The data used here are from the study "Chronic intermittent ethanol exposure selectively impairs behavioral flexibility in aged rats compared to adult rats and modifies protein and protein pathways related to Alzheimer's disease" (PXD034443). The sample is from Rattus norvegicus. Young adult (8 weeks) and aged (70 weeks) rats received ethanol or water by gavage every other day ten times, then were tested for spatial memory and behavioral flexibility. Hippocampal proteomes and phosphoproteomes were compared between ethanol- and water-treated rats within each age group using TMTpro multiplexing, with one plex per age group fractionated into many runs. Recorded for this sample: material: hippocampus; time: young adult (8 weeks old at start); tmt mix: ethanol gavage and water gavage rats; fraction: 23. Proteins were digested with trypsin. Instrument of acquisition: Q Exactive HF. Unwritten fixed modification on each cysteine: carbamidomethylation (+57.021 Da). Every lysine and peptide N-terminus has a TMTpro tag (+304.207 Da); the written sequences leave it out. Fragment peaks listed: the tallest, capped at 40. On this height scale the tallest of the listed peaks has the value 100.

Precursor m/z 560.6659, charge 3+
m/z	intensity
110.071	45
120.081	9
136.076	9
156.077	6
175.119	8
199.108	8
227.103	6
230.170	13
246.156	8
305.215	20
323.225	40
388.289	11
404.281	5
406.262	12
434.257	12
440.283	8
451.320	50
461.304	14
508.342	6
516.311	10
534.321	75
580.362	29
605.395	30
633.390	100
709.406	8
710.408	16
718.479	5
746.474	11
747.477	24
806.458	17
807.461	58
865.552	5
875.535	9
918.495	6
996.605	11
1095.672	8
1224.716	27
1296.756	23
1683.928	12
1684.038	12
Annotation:
- 451.32: y1
- 580.36: y2
- 709.41: y3
- 806.46: y4
- 406.26: b1
- 534.32: b2
- 633.39: b3
- 746.47: b4
- 516.31: b2-H2O
- 605.40: a3
- 718.48: a4
- 199.11: internal PE-CO
- 227.10: internal PE
- 305.22: whole tag
Peptide candidates:
* TQVLQPEEK [very strong, 99%]
Molecular formula: C62[13C]14H128N14[15N]4O23 | Theoretical neutral mass: 1678.9751 Da | Precursor error: +0.5 ppm | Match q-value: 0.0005 | Source protein: AFG3 like matrix AAA peptidase subunit 2 (Afg3l2, F1LN92) | Location: 559-567 | Taxon: Rattus norvegicus | Stretches of unproven order: none